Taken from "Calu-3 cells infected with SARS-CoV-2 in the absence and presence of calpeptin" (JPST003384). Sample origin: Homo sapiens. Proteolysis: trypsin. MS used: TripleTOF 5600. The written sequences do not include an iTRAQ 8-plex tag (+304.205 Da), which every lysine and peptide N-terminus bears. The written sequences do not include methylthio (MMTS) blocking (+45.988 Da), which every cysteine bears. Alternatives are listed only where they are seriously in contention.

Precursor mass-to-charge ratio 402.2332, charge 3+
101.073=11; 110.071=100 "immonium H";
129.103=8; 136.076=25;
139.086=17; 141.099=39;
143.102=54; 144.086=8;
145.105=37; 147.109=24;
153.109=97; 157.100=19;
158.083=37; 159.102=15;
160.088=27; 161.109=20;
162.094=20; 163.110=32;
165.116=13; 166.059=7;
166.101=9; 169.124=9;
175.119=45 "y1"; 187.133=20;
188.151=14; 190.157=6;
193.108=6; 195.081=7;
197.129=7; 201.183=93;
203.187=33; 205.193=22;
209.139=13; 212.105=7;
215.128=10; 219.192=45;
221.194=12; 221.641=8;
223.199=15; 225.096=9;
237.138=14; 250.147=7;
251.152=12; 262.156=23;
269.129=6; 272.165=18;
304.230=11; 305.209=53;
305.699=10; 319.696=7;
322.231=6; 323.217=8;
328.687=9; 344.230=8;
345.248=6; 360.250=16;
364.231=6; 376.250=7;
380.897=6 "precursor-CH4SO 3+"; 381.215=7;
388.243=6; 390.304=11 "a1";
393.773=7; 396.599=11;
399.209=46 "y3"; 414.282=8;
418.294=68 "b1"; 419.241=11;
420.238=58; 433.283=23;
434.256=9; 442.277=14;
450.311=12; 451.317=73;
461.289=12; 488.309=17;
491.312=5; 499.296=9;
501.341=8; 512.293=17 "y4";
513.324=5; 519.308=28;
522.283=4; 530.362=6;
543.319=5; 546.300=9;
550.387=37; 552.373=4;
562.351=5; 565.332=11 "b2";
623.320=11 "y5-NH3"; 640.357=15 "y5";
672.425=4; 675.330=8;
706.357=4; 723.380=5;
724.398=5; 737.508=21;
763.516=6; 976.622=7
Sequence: IM[Oxidation]QIHSR
Certainty: 0.99
Chemical formula: C44[13C]7H89N16[15N]O14S; Precursor error: +6.4 ppm; Matched intensity: 18%; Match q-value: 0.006; Source protein: 26S proteasome regulatory subunit 6A (PSMC3, P17980); Residues whose order the peaks leave open: H5-S6